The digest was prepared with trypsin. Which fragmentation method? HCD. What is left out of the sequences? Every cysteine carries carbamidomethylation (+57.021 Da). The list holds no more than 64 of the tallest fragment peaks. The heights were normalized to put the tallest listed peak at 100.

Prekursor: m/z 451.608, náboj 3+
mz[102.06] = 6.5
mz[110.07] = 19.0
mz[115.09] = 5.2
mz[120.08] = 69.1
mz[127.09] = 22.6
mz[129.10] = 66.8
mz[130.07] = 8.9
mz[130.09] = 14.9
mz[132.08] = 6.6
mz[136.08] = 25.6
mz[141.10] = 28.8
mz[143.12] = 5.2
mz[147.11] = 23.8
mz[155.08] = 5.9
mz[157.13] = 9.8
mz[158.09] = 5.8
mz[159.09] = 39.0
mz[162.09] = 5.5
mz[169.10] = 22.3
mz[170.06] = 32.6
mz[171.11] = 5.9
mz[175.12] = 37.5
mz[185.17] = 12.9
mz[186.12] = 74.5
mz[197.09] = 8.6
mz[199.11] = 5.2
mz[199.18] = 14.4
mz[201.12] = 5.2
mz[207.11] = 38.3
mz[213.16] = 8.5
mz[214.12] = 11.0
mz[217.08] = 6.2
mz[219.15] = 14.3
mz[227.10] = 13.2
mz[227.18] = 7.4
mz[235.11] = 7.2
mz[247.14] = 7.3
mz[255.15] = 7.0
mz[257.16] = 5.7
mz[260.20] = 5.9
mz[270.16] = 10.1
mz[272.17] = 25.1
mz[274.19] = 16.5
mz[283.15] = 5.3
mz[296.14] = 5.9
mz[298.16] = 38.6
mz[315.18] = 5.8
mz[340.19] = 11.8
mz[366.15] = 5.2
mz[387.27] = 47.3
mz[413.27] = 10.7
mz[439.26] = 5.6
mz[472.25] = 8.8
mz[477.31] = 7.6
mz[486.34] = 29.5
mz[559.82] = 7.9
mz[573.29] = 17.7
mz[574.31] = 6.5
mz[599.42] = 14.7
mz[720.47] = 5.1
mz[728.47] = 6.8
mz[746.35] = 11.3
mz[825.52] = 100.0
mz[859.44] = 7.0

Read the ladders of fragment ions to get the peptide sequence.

Precursor neutral mass is 1351.802 Da (m/z 451.608, charge state 3+).

y ladder, starting at 19.018 for water plus a proton, read from the C-terminus:
y1 175.12: +156.10 = R
y2 274.19: +99.07 = V
y3 387.27: +113.08 = L/I
y4 486.34: +99.07 = V
y5 599.42: +113.08 = L/I
y6 728.47: +129.05 = E
y7 825.52: +97.05 = P
Interval from the last y ion to the full peptide (MH+): 527.29 = an unresolved gap

What the steps support is {527.29}PELVLVR; they leave the rest open. Each L may be isoleucine.

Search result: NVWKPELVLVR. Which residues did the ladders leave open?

527.29 Da is NVWK, whose residues add up to 527.286.
Its calculated mass is 1351.798 Da, and the precursor gives 1351.802.

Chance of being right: 99%
Annotated peaks: y1+ at 175.12 | y2+ at 274.19 | y3+ at 387.27 | y4+ at 486.34 | y5+ at 599.42 | y6+ at 728.47 | y7+ at 825.52 | y7++ at 413.27 | y8++ at 477.31 | b2+ at 214.12 | y1-NH3+ at 158.09 | y2-NH3+ at 257.16 | b2-NH3+ at 197.09 | a2+ at 186.12 | int PEL at 340.19 | int PELV at 439.26 | imm(E) at 102.06 | imm(W) at 159.09